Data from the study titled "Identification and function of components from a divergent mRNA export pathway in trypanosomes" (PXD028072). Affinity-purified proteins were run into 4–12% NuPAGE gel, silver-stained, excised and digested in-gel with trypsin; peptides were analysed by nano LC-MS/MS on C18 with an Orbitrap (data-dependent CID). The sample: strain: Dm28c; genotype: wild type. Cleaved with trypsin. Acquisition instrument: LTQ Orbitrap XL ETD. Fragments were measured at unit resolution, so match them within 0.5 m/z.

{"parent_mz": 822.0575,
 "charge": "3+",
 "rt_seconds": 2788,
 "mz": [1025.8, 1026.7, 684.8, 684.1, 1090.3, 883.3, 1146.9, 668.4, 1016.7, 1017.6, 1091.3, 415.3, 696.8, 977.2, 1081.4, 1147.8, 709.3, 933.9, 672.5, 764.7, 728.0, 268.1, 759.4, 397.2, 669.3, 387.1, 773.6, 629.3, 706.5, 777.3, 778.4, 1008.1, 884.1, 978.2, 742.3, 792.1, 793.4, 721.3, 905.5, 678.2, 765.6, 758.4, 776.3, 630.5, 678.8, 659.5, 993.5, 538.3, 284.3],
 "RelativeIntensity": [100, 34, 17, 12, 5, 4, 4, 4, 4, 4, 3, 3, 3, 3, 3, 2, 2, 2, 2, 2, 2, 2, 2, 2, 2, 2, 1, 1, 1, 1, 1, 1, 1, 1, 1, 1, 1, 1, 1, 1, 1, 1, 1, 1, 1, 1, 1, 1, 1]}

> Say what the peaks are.
y12(2+) = 696.8, y15(2+) = 883.3, y16(2+) = 933.9, y17(2+) = 977.2, y18(2+) = 1025.8, y18(3+) = 684.1, y19(2+) = 1090.3, y20(2+) = 1146.9, b4 = 415.3, y18-18(2+) = 1016.7

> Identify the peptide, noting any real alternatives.
* ATLEPSTC[+57.0215]NVNLTASYLC[+57.0215]QGHK (99%)